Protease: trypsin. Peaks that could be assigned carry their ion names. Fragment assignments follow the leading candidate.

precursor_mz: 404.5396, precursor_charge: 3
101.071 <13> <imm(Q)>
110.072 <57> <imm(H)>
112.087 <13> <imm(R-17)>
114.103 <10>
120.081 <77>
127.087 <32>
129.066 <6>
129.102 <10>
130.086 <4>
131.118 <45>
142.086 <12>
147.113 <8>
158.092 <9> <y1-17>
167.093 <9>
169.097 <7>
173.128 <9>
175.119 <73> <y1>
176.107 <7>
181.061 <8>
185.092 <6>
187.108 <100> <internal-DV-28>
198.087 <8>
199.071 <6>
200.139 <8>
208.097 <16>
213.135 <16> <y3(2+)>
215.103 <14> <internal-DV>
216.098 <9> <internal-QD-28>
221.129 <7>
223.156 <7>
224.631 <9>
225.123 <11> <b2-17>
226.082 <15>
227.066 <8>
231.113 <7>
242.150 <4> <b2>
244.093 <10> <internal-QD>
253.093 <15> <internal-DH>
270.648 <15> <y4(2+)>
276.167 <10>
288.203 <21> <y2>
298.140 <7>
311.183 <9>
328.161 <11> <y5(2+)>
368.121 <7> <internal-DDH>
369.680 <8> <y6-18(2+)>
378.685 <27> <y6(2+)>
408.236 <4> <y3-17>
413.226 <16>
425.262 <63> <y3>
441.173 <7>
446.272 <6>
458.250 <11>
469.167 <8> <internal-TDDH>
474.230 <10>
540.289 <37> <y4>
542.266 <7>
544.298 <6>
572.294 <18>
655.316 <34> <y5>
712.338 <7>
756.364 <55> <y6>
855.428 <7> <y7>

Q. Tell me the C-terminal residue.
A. Arginine [R].

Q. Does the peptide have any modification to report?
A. No, none to report.

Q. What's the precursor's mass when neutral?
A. 1210.597 Da, i.e. (m/z − 1.00728) × 3.

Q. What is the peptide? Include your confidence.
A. LQDVTDDHIR
Chance of being right: 99%

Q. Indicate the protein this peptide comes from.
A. Flavin reductase (NADPH) (Blvrb, A0A8I5ZUN1), residues 125 to 134; it is shared, with other genes numbering 1.